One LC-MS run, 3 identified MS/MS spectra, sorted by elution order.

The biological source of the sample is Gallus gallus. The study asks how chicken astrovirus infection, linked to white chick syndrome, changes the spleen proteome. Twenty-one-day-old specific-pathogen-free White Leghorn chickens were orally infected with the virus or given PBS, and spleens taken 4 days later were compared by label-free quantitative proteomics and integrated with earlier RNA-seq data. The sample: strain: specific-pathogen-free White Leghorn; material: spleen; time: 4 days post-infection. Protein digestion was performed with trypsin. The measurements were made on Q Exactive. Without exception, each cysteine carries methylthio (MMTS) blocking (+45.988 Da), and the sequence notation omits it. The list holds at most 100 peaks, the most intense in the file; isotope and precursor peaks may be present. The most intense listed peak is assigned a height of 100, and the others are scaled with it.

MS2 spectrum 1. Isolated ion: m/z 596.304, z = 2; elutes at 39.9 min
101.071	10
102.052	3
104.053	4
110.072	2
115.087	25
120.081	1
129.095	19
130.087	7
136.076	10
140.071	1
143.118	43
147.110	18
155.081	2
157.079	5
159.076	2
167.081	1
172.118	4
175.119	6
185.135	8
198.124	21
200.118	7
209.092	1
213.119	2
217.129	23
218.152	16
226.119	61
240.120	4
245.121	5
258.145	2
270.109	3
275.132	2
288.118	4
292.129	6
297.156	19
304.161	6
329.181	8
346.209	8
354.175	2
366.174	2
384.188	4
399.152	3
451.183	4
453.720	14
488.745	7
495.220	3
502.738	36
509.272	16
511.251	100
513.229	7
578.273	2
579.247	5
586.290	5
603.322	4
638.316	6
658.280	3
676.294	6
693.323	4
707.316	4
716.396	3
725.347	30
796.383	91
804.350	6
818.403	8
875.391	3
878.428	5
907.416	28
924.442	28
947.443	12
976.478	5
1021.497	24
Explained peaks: 218.152 [y2 +AK], 346.209 [y3 +Q], 509.272 [y4 +Y], 638.316 [y5 +E], 725.347 [y6 +S], 796.383 [y7 +A], 924.442 [y8 +Q], 1021.497 [y9 +P], 511.251 [y9^2], 130.087 [y1-17], 329.181 [y3-17], 354.175 [y6-18^2], 907.416 [y8-17], 453.720 [y8-18^2], 502.738 [y9-17^2], 143.118 [a2], 159.076 [AS internal], 198.124 [PQ-28 internal], 226.119 [PQ internal], 270.109 [ASE-18 internal], 288.118 [ASE internal], 292.129 [YQ internal], 297.156 [PQA internal], 384.188 [PQAS internal], 451.183 [ASEY internal], 513.229 [PQASE internal], 676.294 [PQASEY internal], 101.071 [imm. Q], 136.076 [imm. Y]
Possible identities: {"GIPQASEYQAK": 0.99}

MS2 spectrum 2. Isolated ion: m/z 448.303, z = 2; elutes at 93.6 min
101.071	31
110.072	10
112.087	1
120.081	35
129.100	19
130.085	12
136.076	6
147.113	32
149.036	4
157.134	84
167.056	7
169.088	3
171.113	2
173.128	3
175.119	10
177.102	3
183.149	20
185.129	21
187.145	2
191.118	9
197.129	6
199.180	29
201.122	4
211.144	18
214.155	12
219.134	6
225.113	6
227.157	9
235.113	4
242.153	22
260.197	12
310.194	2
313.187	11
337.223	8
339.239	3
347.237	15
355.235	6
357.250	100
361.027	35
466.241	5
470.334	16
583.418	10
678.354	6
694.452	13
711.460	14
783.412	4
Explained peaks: 147.113 [y1 +K], 260.197 [y2 +L], 357.250 [y3 +P], 470.334 [y4 +I], 583.418 [y5 +I], 185.129 [b2 +AL], 313.187 [b3 +Q], 130.085 [y1-17], 339.239 [y3-18], 227.157 [y4-17^2], 694.452 [y6-17], 157.134 [a2], 183.149 [IP-28 internal], 211.144 [IP internal], 355.235 [LQI internal], 101.071 [imm. Q]
Possible identities: {"ALQIIPLK": 0.99}

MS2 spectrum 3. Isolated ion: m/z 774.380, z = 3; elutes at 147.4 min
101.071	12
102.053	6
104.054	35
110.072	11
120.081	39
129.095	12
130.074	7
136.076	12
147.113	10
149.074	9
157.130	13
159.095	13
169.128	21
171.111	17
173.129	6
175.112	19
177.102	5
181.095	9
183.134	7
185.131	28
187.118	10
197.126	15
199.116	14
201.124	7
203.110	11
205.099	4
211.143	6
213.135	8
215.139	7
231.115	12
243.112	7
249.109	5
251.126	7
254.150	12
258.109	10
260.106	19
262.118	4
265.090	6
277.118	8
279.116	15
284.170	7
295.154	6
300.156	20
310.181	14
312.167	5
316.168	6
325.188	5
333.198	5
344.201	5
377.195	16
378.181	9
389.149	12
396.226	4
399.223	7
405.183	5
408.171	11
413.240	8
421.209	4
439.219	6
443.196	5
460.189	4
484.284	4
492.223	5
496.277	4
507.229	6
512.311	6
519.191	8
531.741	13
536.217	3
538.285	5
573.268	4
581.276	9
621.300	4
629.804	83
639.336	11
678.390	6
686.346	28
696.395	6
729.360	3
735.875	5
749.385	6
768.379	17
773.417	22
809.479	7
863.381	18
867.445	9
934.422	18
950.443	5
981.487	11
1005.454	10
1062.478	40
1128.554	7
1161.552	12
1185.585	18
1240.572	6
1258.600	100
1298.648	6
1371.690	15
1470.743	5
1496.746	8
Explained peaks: 377.195 [y3 +AMR], 492.223 [y4 +D], 863.381 [y7 +SFH], 934.422 [y8 +A], 1005.454 [y9 +A], 1062.478 [y10 +G], 531.741 [y10^2], 1161.552 [y11 +V], 581.276 [y11^2], 1258.600 [y12 +P], 629.804 [y12^2], 1371.690 [y13 +L], 686.346 [y13^2], 1470.743 [y14 +V], 735.875 [y14^2], 185.131 [b2 +LA], 316.168 [b3 +M], 573.268 [b5 +QE], 950.443 [b8 +FMV], 1240.572 [y12-18], 1298.648 [b12-18], 157.130 [a2], 768.379 [prec-18^3], 197.126 [PV internal], 211.143 [LP internal], 231.115 [MV internal], 254.150 [PVG internal], 258.109 [QE internal], 260.106 [MQ internal], 277.118 [EF internal], 279.116 [FM internal], 325.188 [PVGA internal], 344.201 [MVL internal], 378.181 [FMV internal], 389.149 [MQE internal], 396.226 [PVGAA internal], 460.189 [AMQE internal], 507.229 [EFMV internal], 536.217 [MQEF internal], 101.071 [imm. Q], 104.054 [imm. M], 110.072 [imm. H], 120.081 [imm. F]
Possible identities: {"LAMQEFMVLPVGAASFHDAMR": 0.99}
Probable second peptide in the scan: LGEIVTTIPTIGFNVETVEYK (3+), giving 147.113 [y1], 171.111 [b2], 300.156 [b3], 413.240 [b4], 439.219 [y3], 512.311 [b5], 538.285 [y4], 639.336 [y5], 867.445 [y7], 981.487 [y8], 1128.554 [y9]